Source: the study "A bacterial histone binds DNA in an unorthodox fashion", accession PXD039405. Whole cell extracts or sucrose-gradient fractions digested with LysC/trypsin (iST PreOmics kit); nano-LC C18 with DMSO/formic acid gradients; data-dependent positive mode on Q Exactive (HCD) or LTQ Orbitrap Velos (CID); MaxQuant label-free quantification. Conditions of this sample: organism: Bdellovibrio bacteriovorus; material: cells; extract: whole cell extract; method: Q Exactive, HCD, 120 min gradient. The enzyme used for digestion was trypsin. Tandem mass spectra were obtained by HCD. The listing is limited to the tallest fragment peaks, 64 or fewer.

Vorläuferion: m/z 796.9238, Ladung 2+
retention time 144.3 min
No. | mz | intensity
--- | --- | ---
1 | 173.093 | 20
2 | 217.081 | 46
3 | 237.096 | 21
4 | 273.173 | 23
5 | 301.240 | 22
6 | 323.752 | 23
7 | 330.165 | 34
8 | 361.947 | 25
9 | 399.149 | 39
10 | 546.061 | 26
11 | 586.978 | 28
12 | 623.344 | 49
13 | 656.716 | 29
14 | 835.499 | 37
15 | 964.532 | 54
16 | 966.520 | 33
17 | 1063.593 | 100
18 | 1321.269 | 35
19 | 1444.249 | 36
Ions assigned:
623.344,y5
835.499,y7
964.532,y8
1063.593,y9
399.149,b4-H2O
173.093,a2
217.081,internal SE
330.165,internal SEL
Candidate peptides: {"EASELVELVFDTLK": "90%"}
Elemental formula: C72H117N15O25; Explained intensity: 56%; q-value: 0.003; Protein match: Integration host factor subunit alpha (ihfA, Q6MMJ0); Position in protein: 20-33; Taxon: Bdellovibrio bacteriovorus; Neutral mass: 1591.833 Da; Order taken from the database: E1-L5, L8-V9, F10-K14